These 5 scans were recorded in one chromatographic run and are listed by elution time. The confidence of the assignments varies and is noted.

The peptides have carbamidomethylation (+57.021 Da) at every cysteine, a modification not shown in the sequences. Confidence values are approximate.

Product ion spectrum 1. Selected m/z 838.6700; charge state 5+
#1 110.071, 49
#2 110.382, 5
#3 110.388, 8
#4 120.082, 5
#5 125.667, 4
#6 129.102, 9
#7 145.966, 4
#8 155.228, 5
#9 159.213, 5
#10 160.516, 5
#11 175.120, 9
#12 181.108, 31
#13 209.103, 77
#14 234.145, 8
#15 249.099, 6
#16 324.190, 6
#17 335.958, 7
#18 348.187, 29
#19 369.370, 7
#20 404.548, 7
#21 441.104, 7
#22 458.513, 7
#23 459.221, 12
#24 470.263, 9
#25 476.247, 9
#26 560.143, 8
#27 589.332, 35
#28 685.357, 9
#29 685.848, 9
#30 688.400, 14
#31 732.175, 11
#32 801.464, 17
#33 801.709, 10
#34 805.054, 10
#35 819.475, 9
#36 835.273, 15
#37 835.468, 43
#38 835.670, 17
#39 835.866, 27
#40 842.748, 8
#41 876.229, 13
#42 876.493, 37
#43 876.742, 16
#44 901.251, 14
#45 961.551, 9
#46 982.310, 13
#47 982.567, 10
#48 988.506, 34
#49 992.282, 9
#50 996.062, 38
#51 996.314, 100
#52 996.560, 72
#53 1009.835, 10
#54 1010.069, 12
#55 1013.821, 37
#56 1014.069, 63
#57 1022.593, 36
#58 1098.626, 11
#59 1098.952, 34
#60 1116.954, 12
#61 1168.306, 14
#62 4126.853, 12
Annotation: 234.145 = y2; 348.187 = y3; 476.247 = y4; 589.332 = y5; 688.400 = y6; 988.506 = y9; 209.103 = b2; 685.357 = b12++; 129.102 = y1-H2O; 459.221 = y4-NH3; 181.108 = a2; 835.273 = precursor-NH3^5; 110.071 = immonium H; 120.082 = immonium F; 835.468 = precursor-NH3^5 isotope; 835.670 = precursor-NH3^5 2nd isotope; 835.866 = precursor-NH3^5 3rd isotope
Candidates, best first:
1) HAGPIVSVWHRELRKAKSNRKLTFLYLANDVIQNSK - uncertain
Measured neutral mass: 4188.314 Da

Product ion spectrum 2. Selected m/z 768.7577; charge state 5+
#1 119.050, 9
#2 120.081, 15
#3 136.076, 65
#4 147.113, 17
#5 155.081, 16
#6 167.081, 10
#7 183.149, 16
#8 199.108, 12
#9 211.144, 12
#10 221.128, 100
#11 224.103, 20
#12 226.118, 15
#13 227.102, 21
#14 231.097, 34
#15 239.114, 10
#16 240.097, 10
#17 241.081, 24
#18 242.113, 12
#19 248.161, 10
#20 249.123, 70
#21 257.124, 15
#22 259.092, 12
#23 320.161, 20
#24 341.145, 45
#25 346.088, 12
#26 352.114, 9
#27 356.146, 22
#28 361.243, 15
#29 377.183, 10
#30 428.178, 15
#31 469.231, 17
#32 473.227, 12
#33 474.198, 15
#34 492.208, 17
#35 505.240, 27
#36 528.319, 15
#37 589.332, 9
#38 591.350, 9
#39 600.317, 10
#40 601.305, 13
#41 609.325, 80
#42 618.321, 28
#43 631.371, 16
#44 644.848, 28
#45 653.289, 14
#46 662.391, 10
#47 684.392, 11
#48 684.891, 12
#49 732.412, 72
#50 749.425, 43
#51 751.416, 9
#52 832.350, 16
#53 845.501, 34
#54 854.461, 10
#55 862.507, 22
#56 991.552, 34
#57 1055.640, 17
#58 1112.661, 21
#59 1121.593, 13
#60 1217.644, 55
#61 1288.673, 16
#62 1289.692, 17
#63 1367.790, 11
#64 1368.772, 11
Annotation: 147.113 = y1; 631.371 = y5; 732.412 = y6; 845.501 = y7; 1055.640 = y9; 528.319 = y9++; 1112.661 = y10; 1367.790 = y13; 684.392 = y13++; 854.461 = y16++; 249.123 = b2; 377.183 = b3; 505.240 = b4; 618.321 = b5; 600.317 = b5-H2O; 601.305 = b5-NH3; 221.128 = a2; 224.103 = PGS-H2O internal; 226.118 = AGP internal; 242.113 = PGS internal; 341.145 = PQD internal; 346.088 = DDD internal; 428.178 = SPQD internal; 473.227 = LTEE internal; 492.208 = PGSYS internal; 120.081 = immonium F; 136.076 = immonium Y; 684.891 = y13++ isotope
Candidates, best first:
1) TFQQIQEEEDDDYPGSYSPQDPSAGPLLTEELIK - probable
Calculated mass: 3838.7585 Da; Mass error: -1.7 ppm; Measured neutral mass: 3838.752 Da; Stretches of unproven order: T1-F2, Q6-S18, P19-D21, P22-A24, P26-L27, E30-I33

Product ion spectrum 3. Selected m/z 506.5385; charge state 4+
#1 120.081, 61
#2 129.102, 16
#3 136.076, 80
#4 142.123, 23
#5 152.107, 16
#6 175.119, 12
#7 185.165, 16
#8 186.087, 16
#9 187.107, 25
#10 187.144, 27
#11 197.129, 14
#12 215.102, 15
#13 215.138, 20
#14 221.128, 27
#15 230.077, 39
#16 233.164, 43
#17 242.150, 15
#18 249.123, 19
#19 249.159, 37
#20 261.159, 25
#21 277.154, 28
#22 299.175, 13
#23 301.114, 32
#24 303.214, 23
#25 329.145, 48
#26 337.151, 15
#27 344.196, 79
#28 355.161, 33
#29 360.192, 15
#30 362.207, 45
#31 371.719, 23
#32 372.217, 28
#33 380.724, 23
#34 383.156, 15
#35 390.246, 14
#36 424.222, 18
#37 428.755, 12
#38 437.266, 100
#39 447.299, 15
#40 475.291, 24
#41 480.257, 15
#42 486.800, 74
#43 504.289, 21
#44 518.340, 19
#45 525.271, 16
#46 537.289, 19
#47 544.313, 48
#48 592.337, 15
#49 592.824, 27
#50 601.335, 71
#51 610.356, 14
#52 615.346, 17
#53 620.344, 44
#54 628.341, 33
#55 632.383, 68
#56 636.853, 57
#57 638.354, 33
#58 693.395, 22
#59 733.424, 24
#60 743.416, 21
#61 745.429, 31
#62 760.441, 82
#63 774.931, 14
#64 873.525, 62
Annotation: 303.214 = y2; 518.340 = y4; 632.383 = y5; 760.441 = y6; 380.724 = y6++; 873.525 = y7; 437.266 = y7++; 486.800 = y8++; 544.313 = y9++; 601.335 = y10++; 636.853 = y11++; 693.395 = y12++; 774.931 = y13++; 215.138 = b2; 362.207 = b3; 475.291 = b4; 638.354 = b5; 129.102 = y1-H2O; 743.416 = y6-NH3; 371.719 = y6-H2O++; 428.755 = y7-NH3++; 592.824 = y10-NH3++; 628.341 = y11-NH3++; 197.129 = b2-H2O; 344.196 = b3-H2O; 620.344 = b5-H2O; 733.424 = b6-H2O; 187.144 = a2; 447.299 = a4; 610.356 = a5; 186.087 = AN internal; 187.107 = DV-CO internal; 215.102 = DV internal; 221.128 = TF-CO internal; 230.077 = ND internal; 233.164 = FL-CO internal; 242.150 = IQ internal; 249.123 = TF internal; 249.159 = LY-CO internal; 261.159 = FL internal; 277.154 = LY internal; 301.114 = AND internal; 329.145 = NDV internal; 424.222 = FLY internal; 525.271 = TFLY internal; 120.081 = immonium F; 136.076 = immonium Y
Candidates, best first:
1) LTFLYLANDVIQNSKRK - secure
Calculated mass: 2022.1262 Da; Mass error: -0.6 ppm; Measured neutral mass: 2022.125 Da; Stretches of unproven order: L1-T2, S14-K15, R16-K17

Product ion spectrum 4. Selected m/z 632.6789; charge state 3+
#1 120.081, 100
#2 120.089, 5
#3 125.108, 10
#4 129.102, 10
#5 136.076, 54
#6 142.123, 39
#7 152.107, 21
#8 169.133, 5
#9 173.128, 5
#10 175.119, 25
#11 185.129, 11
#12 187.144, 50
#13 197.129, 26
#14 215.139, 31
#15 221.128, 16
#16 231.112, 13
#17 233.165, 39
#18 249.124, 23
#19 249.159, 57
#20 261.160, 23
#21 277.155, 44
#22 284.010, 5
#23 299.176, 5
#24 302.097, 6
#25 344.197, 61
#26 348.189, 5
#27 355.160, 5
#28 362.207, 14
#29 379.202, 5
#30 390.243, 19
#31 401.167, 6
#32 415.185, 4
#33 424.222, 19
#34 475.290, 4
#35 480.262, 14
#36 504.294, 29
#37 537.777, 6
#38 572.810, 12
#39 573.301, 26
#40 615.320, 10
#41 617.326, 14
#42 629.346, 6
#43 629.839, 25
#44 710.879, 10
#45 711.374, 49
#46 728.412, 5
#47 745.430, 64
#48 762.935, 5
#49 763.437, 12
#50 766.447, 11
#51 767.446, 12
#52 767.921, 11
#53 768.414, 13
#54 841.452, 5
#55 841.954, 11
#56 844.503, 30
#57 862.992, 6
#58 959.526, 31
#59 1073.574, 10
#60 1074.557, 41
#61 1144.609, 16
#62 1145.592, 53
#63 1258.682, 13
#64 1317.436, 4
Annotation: 175.119 = y1; 390.243 = y3; 504.294 = y4; 745.430 = y6; 844.503 = y7; 959.526 = y8; 480.262 = y8++; 1074.557 = y9; 537.777 = y9++; 1145.592 = y10; 573.301 = y10++; 1258.682 = y11; 629.839 = y11++; 711.374 = y12++; 767.921 = y13++; 841.452 = y14++; 215.139 = b2; 362.207 = b3; 475.290 = b4; 615.320 = y5-NH3; 728.412 = y6-NH3; 197.129 = b2-H2O; 344.197 = b3-H2O; 187.144 = a2; 185.129 = LA internal; 221.128 = TF-CO internal; 231.112 = TF-H2O internal; 233.165 = FL-CO internal; 249.124 = TF internal; 249.159 = LY-CO internal; 261.160 = FL internal; 277.155 = LY internal; 302.097 = AN(deam)D internal; 348.189 = YLA internal; 401.167 = AN(deam)DV internal; 415.185 = LAN(deam)D internal; 424.222 = FLY internal; 120.081 = immonium F; 136.076 = immonium Y
Candidates, best first:
1) LTFLYLAN(deam)DVIQNSKR - secure
Calculated mass: 1895.0153 Da; Mass error: -0.2 ppm; Measured neutral mass: 1895.015 Da; Stretches of unproven order: L1-T2, I11-Q12, S14-K15

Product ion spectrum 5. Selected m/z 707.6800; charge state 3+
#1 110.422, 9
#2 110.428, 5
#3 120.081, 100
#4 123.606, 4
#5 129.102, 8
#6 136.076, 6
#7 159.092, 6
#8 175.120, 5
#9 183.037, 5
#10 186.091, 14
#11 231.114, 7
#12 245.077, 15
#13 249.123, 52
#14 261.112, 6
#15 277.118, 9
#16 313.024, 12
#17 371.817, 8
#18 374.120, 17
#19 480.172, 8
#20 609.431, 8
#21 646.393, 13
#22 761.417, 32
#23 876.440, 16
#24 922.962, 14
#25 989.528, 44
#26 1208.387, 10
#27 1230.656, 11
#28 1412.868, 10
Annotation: 175.120 = y1; 646.393 = y5; 761.417 = y6; 876.440 = y7; 989.528 = y8; 1230.656 = y10; 922.962 = y15++; 277.118 = b2; 249.123 = a2; 245.077 = ED internal; 374.120 = EDE internal; 120.081 = immonium F
Candidates, best first:
1) FEDEELQQILDDIQ(deam)TKR - probable
Calculated mass: 2120.0273 Da; Mass error: -4.3 ppm; Measured neutral mass: 2120.018 Da; Stretches of unproven order: F1-E2, D3-Q7, Q8-I9, I13-K16

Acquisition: Derived from Homo sapiens. Digest: trypsin. Precursor fragmentation: HCD.